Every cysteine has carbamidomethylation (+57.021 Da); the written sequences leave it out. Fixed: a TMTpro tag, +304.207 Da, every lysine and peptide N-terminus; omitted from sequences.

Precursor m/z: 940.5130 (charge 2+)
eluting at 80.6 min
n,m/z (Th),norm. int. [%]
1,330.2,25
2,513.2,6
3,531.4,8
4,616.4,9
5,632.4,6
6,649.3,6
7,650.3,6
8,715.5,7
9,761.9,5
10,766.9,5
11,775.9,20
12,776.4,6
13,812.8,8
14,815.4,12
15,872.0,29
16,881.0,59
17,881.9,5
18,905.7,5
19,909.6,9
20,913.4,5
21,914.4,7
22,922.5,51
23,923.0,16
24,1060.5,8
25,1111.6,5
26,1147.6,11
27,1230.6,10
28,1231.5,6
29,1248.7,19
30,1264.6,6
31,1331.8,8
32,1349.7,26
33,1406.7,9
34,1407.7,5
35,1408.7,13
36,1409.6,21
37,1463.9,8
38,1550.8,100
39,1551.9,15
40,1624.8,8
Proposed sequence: VLVVEDTSTTGGSPLT
Confidence: 0.99
Modified residues: only the fixed ones
Mass error: +0.2 ppm
Bonds covered: 9 of 15
Protein match: Orotate phosphoribosyltransferase (pyrE, A0A291QC38)
Observed mass: 1879.011 Da
Specificity: one end was not made by the enzyme
Residues the ladder does not order: V1-V3, E5-T7, P14-T16
Annotation: 330.2: y3, 531.4: y6, 632.4: y7, 1264.6: y13, 616.4: b3, 715.5: b4, 1060.5: b7, 1147.6: b8, 1248.7: b9, 1349.7: b10, 1406.7: b11, 1463.9: b12, 1550.8: b13, 513.2: y6-H2O, 1230.6: b9-H2O, 1331.8: b10-H2O, 1231.5: b9-H2O isotope, 1407.7: b11 isotope, 1551.9: b13 isotope

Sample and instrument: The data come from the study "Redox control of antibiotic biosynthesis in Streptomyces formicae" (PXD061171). The sample was obtained from Streptomyces formicae. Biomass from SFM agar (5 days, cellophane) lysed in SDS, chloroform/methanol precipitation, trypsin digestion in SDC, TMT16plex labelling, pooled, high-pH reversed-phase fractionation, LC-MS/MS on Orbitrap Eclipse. Experimental condition: material: whole-cell biomass; medium: SFM agar; time: 5 days growth. The digesting enzyme was trypsin. Instrument and fragmentation method: Orbitrap Eclipse, CID. Expect fragment mass errors of up to 0.5 m/z.